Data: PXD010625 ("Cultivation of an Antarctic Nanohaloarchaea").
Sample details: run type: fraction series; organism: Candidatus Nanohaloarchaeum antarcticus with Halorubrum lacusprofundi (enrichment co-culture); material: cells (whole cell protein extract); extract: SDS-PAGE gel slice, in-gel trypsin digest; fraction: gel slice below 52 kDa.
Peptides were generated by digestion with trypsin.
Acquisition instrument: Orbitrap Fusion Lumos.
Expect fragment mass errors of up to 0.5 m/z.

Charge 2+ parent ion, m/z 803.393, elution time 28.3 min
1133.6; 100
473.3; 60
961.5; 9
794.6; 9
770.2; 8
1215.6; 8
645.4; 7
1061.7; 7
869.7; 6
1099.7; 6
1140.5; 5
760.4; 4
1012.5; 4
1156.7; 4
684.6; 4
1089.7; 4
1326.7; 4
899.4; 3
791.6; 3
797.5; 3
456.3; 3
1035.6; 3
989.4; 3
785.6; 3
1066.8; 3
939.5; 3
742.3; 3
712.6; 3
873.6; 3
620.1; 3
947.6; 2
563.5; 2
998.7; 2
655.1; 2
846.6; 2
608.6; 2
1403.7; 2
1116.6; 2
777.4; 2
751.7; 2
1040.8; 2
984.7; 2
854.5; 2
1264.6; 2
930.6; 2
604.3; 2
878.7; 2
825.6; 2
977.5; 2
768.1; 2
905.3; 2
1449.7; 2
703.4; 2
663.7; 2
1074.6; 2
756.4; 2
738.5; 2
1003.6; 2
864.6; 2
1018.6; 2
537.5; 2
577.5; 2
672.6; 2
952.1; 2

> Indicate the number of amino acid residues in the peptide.
A total of 13 residues.

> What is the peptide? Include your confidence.
VYWQIRDGDPNSR
Estimated confidence: 99%

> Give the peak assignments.
473.3 (y4), 645.4 (y6), 760.4 (y7), 846.6 (b6), 961.5 (b7), 1018.6 (b8), 1133.6 (b9), 456.3 (y4-NH3), 899.4 (y8-NH3), 1012.5 (y9-NH3), 1140.5 (y10-NH3), 1116.6 (b9-NH3), 1403.7 (a12), 794.6 (parent-H2O 2+)

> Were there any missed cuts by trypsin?
Missed after R6; count 1.

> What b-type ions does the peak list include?
b6, b7, b8 and b9.